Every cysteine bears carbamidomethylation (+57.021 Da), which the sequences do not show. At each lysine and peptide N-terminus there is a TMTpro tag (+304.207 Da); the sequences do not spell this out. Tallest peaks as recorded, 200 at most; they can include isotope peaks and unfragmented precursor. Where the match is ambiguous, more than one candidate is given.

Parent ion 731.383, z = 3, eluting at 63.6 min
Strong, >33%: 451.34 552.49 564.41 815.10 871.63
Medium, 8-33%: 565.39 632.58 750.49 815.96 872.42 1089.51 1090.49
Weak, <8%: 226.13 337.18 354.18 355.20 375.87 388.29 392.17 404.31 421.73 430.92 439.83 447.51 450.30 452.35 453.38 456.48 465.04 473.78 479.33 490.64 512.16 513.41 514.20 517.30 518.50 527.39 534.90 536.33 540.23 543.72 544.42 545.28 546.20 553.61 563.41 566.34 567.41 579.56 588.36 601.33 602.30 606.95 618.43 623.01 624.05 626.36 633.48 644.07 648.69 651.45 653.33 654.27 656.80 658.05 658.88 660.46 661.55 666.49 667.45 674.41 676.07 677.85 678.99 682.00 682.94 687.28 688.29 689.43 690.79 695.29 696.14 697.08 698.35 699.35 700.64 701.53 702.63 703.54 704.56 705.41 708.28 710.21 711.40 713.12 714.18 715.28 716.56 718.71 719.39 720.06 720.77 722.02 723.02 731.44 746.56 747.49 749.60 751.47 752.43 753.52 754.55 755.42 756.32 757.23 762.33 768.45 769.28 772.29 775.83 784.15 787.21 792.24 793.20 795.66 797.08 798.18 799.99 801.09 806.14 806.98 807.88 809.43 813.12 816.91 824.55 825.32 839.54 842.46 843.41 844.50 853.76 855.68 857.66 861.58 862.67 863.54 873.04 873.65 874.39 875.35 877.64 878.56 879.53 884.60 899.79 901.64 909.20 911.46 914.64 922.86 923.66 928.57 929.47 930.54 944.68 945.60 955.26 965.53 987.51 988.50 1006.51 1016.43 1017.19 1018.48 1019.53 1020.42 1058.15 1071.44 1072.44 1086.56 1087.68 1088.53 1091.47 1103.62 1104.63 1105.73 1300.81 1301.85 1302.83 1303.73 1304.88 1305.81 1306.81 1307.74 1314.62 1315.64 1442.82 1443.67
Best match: SSFESSCPQQWIK, probability 0.99
Modified residues: only the fixed ones | Molecular formula: C85[13C]14H152N20[15N]4O29S | Share of listed intensity explained: 67% | Backbone bonds with an ion: 9 of 12 | Species: Homo sapiens | Measured neutral mass: 2191.127 Da
Peak labels: 815.10 b11++, 871.63 b12++, 451.34 y1, 564.41 y2, 552.49 y6++, 1089.51 b7, 750.49 y3, 1090.49 b7 M+1, 565.39 y2 M+1, 632.58 y7++, 452.35 y1 M+1, 722.02 b10++, 751.47 y3 M+1, 929.47 b6, 755.42 b4, 1103.62 y6, 658.05 b9++, 878.56 y4, 536.33 b7-H2O++, 1104.63 y6 M+1, 676.07 y8++, 842.46 b5, 857.66 y11++, 756.32 b4 M+1, 930.54 b6 M+1, 879.53 y4 M+1, 843.41 b5 M+1

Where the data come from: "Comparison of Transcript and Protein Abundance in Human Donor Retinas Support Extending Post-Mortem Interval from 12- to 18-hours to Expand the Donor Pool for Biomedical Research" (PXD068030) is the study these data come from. The sample was prepared from Homo sapiens. Sample details: material: retina (macular punch inferior to fovea); mixed in multiplex: post-mortem interval 12 h and 18 h, 7 donors; fraction: high pH fraction 29% acetonitrile. Proteolysis was carried out with trypsin. The measurements used Orbitrap Eclipse as the mass spectrometer and CID for fragmentation. Low-resolution MS/MS; allow 0.5 m/z on fragment masses.